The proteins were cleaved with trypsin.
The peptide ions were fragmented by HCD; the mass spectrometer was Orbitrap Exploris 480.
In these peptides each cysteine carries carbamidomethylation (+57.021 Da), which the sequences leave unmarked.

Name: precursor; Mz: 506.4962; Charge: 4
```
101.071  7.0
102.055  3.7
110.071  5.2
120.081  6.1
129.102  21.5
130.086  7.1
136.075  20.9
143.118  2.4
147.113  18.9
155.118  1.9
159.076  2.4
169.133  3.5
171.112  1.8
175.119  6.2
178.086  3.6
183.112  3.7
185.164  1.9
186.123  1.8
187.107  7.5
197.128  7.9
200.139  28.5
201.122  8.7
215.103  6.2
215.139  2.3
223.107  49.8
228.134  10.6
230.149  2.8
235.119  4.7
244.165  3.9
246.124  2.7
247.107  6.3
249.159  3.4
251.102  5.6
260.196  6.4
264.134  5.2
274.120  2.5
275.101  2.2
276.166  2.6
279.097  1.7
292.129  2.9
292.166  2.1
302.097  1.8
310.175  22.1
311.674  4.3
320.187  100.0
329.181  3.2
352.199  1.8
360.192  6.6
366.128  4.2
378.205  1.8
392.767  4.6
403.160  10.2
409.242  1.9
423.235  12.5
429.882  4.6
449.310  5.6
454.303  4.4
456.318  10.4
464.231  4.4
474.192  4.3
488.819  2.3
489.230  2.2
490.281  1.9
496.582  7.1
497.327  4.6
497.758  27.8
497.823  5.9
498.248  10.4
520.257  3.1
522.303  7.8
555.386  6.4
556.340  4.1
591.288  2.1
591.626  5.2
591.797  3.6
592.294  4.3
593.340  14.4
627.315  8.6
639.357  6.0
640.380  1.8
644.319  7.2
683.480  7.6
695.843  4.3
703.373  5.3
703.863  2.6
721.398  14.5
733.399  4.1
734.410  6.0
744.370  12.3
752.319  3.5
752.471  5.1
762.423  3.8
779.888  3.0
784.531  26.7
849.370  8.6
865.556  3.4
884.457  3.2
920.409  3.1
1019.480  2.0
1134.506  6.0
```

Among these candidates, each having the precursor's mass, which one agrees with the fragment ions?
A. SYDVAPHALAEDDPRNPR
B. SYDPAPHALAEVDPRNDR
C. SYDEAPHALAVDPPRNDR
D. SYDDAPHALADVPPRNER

A, namely SYDVAPHALAEDDPRNPR. b and y ions that find a matching peak: 13 for A, 5 for B, 6 for C and 4 for D.

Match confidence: 0.99
Ions assigned: immonium E (102.055); immonium H (110.071); immonium Y (136.075); y_1 (175.119); a_2 (223.107); b_2 (251.102); y_5-17^2 (311.674); y_5^2 (320.187); b_3 (366.128); y_12^3 (464.231); y_13^3 (496.582); y_14^3 (520.257); y_16^3 (591.626); y_10^2 (591.797); y_10^2 M+1 (592.294); y_11^2 (627.315); y_12^2 (695.843); y_13^2 (744.370); y_14^2 (779.888)
Looks chimeric with: NLTKVPVLK (2+, m/z 506.33): y_1 (147.113); b_2 (228.134); y_2 (260.196); b_3 (329.181); y_4 (456.318); y_5 (555.386); b_5 (556.340); y_6 (683.480); y_7 (784.531)